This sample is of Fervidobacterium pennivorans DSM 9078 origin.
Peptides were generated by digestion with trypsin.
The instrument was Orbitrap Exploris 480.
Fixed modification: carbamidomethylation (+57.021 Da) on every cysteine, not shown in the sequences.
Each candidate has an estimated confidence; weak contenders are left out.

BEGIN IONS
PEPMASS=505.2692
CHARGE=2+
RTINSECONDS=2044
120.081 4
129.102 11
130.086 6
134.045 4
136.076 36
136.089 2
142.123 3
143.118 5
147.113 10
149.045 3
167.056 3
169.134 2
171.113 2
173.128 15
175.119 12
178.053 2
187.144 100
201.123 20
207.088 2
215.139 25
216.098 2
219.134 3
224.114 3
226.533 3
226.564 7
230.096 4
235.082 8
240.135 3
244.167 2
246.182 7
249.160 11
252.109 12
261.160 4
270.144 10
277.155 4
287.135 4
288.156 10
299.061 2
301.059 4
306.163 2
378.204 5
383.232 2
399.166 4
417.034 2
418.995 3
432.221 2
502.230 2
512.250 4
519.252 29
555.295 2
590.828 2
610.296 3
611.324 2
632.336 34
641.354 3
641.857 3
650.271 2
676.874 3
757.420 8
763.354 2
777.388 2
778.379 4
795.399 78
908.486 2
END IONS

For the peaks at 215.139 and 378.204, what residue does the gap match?
Spacing 163.065 -> tyrosine (Y), residue mass 163.063.

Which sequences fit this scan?
TLYLSQER
Estimated confidence: 0.99
Alternatives: none close

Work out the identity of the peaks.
[(187.144, "a_2"), (795.399, "y_6"), (136.076, "immonium Y"), (632.336, "y_5"), (519.252, "y_4"), (215.139, "b_2"), (201.123, "LS internal"), (173.128, "LS-CO internal"), (175.119, "y_1"), (249.160, "LY-CO internal"), (378.204, "b_3"), (277.155, "LY internal"), (287.135, "y_2-NH3"), (778.379, "y_6-NH3"), (216.098, "SQ internal"), (908.486, "y_7"), (502.230, "y_4-NH3"), (777.388, "y_6-H2O"), (432.221, "y_3")]

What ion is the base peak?
m/z 187.144 is identified as a_2, representing the first 2 residues (TL), charge 1+, minus CO.

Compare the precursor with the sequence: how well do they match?
The m/z calculates to 505.2693, so the error is -0.2 ppm.